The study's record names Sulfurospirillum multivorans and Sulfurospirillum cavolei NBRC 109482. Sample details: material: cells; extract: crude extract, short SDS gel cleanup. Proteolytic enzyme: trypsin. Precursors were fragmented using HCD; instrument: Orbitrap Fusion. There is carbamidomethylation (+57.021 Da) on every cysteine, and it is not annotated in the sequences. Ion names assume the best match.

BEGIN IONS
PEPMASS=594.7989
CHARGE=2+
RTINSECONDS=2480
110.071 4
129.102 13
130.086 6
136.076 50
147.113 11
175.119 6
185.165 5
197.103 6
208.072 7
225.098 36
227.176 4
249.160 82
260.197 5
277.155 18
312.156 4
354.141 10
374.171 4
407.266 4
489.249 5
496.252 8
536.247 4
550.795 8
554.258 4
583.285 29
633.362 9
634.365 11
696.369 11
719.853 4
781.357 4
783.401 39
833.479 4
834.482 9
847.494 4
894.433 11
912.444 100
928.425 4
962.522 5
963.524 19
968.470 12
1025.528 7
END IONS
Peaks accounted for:
y1 +R 175.119
y4 +SYA 496.252
y5 +S 583.285
y6 +L 696.369
y7 +S 783.401
y8 +E 912.444
y9 +I 1025.528
b2 +YI 277.155
y8-H2O 894.433
a2 249.160
immonium Y 136.076
ID: YIESLSSYAR
Confidence in the match: 99%
Theoretical neutral mass: 1187.5823 Da; Backbone bonds with an ion: 7 of 9; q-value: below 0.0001; Observed mass: 1187.583 Da
Probably mixed in: SHESLPEFLK (2+), giving y1 147.113, b2 225.098, y2 260.197, b3 354.141, y3 407.266, b5 554.258, y5 633.362, y7 833.479, y8 962.522